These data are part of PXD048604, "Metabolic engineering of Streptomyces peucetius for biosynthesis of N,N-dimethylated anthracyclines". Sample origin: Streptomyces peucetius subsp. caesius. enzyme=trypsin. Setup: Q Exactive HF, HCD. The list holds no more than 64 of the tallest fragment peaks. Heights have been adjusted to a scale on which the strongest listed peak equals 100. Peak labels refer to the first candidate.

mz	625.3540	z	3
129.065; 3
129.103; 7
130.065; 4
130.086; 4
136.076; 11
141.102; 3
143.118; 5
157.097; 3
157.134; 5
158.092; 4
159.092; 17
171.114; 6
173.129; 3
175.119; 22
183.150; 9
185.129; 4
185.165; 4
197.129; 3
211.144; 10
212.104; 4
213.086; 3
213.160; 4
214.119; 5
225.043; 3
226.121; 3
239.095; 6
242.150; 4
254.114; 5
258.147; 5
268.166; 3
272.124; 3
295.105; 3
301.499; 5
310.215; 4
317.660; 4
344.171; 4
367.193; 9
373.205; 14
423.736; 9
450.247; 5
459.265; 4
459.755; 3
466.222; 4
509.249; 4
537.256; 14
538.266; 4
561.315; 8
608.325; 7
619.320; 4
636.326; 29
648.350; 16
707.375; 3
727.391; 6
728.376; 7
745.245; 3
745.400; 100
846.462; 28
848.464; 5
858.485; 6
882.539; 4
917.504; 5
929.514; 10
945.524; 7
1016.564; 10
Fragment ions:
| m/z | ion |
|---|---|
| 175.119 | y_1 +R |
| 561.315 | y_4 +SLW |
| 648.350 | y_5 +S |
| 745.400 | y_6 +P |
| 373.205 | y_6²⁺ |
| 858.485 | y_7 +L |
| 929.514 | y_8 +A |
| 466.222 | b_4 |
| 537.256 | b_5 +A |
| 636.326 | b_6 +V |
| 367.193 | b_7²⁺ +P |
| 846.462 | b_8 +L |
| 423.736 | b_8²⁺ |
| 945.524 | b_9 +V |
| 1016.564 | b_10 +A |
| 158.092 | y_1-NH3 |
| 344.171 | y_2-NH3 |
| 727.391 | y_6-H2O |
| 728.376 | y_6-NH3 |
| 143.118 | AV-CO internal |
| 157.134 | AL-CO internal |
| 171.114 | AV internal |
| 183.150 | PL-CO internal |
| 185.129 | AL internal |
| 185.165 | LV-CO internal |
| 197.129 | VP internal |
| 211.144 | PL internal |
| 213.160 | LV internal |
| 254.114 | PSS-H2O internal |
| 268.166 | AVP internal |
| 272.124 | PSS internal |
| 310.215 | VPL internal |
| 159.092 | Imm-W |
Proposed peptides:
#1 WAAHAVPLVALPSSLWR | 99%
Modifications: none
Elemental formula: C90H136N24O20
Precursor mass error: +2.1 ppm
Bonds covered: 11 of 16
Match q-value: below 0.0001
Observed mass: 1873.040 Da
Order taken from the database: W1-H4, S14-W16